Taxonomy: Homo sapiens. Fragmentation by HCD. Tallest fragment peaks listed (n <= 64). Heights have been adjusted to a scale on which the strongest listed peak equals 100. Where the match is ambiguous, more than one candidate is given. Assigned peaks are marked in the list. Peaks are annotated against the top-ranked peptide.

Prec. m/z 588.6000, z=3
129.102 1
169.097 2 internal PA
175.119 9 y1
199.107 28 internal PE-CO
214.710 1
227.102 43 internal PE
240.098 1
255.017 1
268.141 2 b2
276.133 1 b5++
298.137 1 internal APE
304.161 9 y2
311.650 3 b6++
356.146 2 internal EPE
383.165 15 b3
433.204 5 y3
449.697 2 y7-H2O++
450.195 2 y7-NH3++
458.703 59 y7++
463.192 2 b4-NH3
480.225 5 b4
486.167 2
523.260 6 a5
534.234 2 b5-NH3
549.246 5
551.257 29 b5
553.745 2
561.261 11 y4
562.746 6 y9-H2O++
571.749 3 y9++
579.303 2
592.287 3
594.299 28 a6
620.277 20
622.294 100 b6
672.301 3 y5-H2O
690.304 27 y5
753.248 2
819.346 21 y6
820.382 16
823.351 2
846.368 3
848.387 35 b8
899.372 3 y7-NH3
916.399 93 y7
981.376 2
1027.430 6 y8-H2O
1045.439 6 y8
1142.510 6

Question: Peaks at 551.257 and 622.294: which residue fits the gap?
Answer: Taking the difference yields 71.037, in agreement with alanine (A), residue mass 71.037.

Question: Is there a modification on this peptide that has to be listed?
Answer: Yes. Mods: cyclisation to pyroglutamate on the N-terminus.

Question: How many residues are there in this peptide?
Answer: Residues: 15.

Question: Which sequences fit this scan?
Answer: [Gln->pyro-Glu]-QRDPAAPEPEEQEER
Posterior probability: 0.99

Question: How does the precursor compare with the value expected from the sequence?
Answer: From the calculated m/z, 588.5992, an error of +1.3 ppm follows.

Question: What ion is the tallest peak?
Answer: m/z 622.294 corresponds to b6, i.e. the first 6 residues (QRDPAA), charge 1+.

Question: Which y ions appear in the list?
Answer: y1, y2, y3, y4, y5, y6, y7, y8 and y9.